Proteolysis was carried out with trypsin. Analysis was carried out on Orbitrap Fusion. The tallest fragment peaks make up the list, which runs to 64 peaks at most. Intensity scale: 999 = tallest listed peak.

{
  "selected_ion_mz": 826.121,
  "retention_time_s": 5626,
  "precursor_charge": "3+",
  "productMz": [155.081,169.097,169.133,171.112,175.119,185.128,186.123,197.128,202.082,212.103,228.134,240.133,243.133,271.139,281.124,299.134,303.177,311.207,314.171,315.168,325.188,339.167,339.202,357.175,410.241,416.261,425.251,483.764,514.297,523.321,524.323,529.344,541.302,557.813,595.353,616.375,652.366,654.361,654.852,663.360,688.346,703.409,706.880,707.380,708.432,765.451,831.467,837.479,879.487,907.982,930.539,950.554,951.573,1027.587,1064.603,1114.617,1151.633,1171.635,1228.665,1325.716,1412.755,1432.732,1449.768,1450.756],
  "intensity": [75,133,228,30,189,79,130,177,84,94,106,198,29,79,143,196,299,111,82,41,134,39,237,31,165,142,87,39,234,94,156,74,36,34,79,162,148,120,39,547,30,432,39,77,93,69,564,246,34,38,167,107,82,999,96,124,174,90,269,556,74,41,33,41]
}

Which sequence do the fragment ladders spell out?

The neutral mass is 2475.341 Da for the 3+ precursor at m/z 826.121.

y series | from C-terminus | start H2O + H+ (19.018):
y1 175.119: +156.101 = R
y ion 303.177: +128.058 = a gap (could be Q, or A + G, in either order)
y ion 416.261: +113.084 = L/I
y ion 529.344: +113.083 = L/I
y ion 616.375: +87.031 = S
y ion 703.409: +87.034 = S
y ion 831.467: +128.058 = Q
y ion 930.539: +99.072 = V
y ion 1027.587: +97.048 = P
y ion 1114.617: +87.030 = S
y ion 1171.635: +57.018 = G
y ion 1228.665: +57.030 = G
y ion 1325.716: +97.051 = P
y ion 1412.755: +87.039 = S
Going from the last y ion to the whole peptide (MH+): 1063.59 = unidentified residues

b ladder, starting at 1.007 for a proton, read from the N-terminus:
b2 186.123: +185.116 = a gap (could be G + K, in either order)
b ion 425.251: +239.128 = unidentified residues
b ion 524.323: +99.072 = V
b ion 595.353: +71.030 = A
b ion 708.432: +113.079 = L/I
b ion 837.479: +129.047 = E
b ion 950.554: +113.075 = L/I
b ion 1064.603: +114.049 = N
b ion 1151.633: +87.030 = S
b ion 1449.768: +298.135 = unidentified residues

Result: (185.116 Da)(239.128 Da)VALELNSPGGSPVQSSLL(128.058 Da)R, incomplete where a mass is shown. L is written for L/I.

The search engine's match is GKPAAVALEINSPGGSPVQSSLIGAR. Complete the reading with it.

185.116 = GK (calculated 185.116)
239.128 = PAA (calculated 239.127)
128.058 = GA (calculated 128.059)
Its calculated mass is 2475.345 Da, and the precursor gives 2475.341.

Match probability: 99%
Interpreted peaks: 1027.59 [y10] | 831.47 [y8] | 1325.72 [y14] | 663.36 [y14++] | 703.41 [y7] | 303.18 [y3] | 1228.67 [y13] | 837.48 [b9] | 339.20 [int(PAAV)] | 514.30 [y10++] | 169.13 [int(PV-CO)] | 240.13 [int(PAA)] | 299.13 [int(NSP)] | 175.12 [y1] | 197.13 [int(PV)] | 1151.63 [b12] | 930.54 [y9] | 410.24 [b9-H2O++] | 616.38 [y6] | 524.32 [b6] | 281.12 [int(NSP-H2O)] | 416.26 [y4] | 325.19 [int(PVQ)] | 169.10 [b2-NH3] | 186.12 [b2] | 1114.62 [y11] | 654.36 [y14-H2O++] | 950.55 [b10] | 228.13 [int(IN)] | 1064.60 [b11] | 212.10 [int(PGG)] | 523.32 [int(PAAVAL)] | 708.43 [b8] | 1171.64 [y12] | 425.25 [b5] | 202.08 [int(NS)] | 314.17 [int(ALE)] | 595.35 [b7] | 185.13 [int(AL)] | 155.08 [int(PG)] | 529.34 [y5] | 1412.76 [y15] | 1432.73 [b16-NH3] | 315.17 [int(INS)] | 339.17 [int(EIN-H2O)] | 654.85 [y14-NH3++] | 706.88 [y15++] | 557.81 [y11++] | 1449.77 [b16] | 357.18 [int(EIN)] | 171.11 [int(AV)] | 243.13 [int(LE)]